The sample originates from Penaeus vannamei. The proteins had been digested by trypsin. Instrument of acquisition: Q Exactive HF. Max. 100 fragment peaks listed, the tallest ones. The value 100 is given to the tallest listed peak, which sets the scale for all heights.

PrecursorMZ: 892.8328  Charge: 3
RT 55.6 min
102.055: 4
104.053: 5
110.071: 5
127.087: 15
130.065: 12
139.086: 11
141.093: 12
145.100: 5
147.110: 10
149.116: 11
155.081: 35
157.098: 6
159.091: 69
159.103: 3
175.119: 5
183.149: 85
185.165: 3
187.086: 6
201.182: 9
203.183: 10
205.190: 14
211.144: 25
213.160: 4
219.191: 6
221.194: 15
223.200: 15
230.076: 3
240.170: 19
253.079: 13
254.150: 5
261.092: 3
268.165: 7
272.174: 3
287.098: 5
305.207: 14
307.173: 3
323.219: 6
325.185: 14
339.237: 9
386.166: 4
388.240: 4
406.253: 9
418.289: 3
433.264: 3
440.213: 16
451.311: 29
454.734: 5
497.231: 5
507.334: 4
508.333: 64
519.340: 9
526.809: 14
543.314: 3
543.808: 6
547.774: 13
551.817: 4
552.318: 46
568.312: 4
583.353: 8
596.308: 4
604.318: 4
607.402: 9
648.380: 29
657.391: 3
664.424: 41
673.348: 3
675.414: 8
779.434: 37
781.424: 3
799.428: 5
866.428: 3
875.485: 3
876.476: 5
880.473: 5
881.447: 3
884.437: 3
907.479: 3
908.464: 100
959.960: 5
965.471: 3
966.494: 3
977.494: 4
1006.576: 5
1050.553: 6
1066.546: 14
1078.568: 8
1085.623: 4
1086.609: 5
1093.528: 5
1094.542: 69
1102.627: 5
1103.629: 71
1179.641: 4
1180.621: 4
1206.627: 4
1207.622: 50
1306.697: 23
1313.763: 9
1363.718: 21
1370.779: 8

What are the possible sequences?
(itraq8)-TLEMEWLVGPIPINDGVGK(itraq8)
Certainty: 0.99
Not ruled out: nothing close

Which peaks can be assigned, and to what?
451.311 y1; 508.333 y2; 607.402 y3; 664.424 y4; 1006.576 y7; 1103.629 y8; 552.318 y8++; 1313.763 y10; 657.391 y10++; 1370.779 y11; 406.253 b1; 519.340 b2; 648.380 b3; 908.464 b5; 1094.542 b6; 1207.622 b7; 1306.697 b8; 1363.718 b9; 875.485 y6-H2O; 1085.623 y8-H2O; 1086.609 y8-NH3; 543.314 y8-H2O++; 543.808 y8-NH3++; 880.473 a5; 1066.546 a6; 127.087 int(GP-CO); 155.081 int(GP); 157.098 int(VG); 183.149 int(PI-CO); 185.165 int(LV-CO); 211.144 int(PI); 213.160 int(LV); 230.076 int(ND); 254.150 int(VGP); 268.165 int(GPI); 287.098 int(NDG); 325.185 int(PIN); 386.166 int(NDGV); 440.213 int(PIND); 497.231 int(PINDG); 102.055 imm. E; 104.053 imm. M; 159.091 imm. W